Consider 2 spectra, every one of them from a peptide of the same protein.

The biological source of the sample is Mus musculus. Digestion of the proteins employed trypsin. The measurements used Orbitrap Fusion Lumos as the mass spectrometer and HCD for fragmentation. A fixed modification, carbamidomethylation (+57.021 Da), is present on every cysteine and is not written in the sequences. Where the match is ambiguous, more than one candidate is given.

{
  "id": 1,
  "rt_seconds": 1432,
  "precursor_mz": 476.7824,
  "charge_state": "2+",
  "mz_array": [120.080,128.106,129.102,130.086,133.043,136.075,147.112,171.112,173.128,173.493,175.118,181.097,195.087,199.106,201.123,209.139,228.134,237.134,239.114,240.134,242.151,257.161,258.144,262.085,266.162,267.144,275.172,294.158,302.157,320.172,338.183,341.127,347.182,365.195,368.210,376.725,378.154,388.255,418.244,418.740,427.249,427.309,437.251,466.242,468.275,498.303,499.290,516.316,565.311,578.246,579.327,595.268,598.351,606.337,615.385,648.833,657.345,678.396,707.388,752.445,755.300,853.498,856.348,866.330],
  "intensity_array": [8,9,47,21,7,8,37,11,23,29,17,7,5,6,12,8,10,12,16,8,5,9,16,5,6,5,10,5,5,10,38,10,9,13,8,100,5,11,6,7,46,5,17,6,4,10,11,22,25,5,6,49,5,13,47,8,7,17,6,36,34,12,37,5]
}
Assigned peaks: y1+ +K 147.112, y2+ +Q 275.172, y3+ +L 388.255, y4+ +Q 516.316, y5+ +V 615.385, y6+ +H 752.445, y6++ 376.725, y7+ +T 853.498, y7++ 427.249, b2+ +VT 201.123, b3+ +H 338.183, b4+ +V 437.251, b5+ +Q 565.311, b6+ +L 678.396, y1-H2O+ 129.102, y1-NH3+ 130.086, y2-H2O+ 257.161, y2-NH3+ 258.144, y4-H2O+ 498.303, y4-NH3+ 499.290, y5-NH3+ 598.351, y6-NH3++ 368.210, y7-H2O++ 418.244, y7-NH3++ 418.740, b3-H2O+ 320.172, a2+ 173.128, precursor-NH3++ 468.275, int(HV-CO) 209.139, int(VQ) 228.134, int(HV) 237.134, int(TH) 239.114, int(QL) 242.151, int(HVQ) 365.195, int(THVQ) 466.242
Proposed peptides:
1. VTHVQLQK, probability 99%

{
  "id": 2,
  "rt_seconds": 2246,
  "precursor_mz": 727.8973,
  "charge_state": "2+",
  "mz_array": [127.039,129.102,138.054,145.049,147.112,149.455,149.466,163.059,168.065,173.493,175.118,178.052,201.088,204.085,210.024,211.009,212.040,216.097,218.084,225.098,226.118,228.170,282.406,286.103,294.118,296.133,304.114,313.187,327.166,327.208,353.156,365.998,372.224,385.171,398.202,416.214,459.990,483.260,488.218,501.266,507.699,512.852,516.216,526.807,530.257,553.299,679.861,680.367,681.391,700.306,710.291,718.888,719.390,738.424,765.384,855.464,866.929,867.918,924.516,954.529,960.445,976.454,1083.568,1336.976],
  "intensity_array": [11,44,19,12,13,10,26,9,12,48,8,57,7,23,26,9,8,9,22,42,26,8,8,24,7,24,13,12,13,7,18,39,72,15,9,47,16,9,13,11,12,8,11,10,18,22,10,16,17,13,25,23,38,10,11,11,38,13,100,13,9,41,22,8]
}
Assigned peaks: y1+ +K 147.112, y3+ +PQ 372.224, y4+ +E 501.266, y8+ 924.516, y9++ +K 526.807, b3+ +ESS 304.114, b8+ 855.464, b9+ +V 954.529, b10+ +E 1083.568, y1-H2O+ 129.102, y4-H2O+ 483.260, y6-H2O+ 681.391, b3-H2O+ 286.103, b4-H2O+ 385.171, precursor-H2O++ 718.888, precursor-NH3++ 719.390, int(PQVVE) 553.299
Proposed peptides:
1. ESSVKPQVVEPQK, probability 99%

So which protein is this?
Protein THEMIS2 (Themis2, Q91YX0).

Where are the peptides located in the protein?
VTHVQLQK (52-59), ESSVKPQVVEPQK (573-585).

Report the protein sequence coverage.
A total of 21 of 663 residues (3%).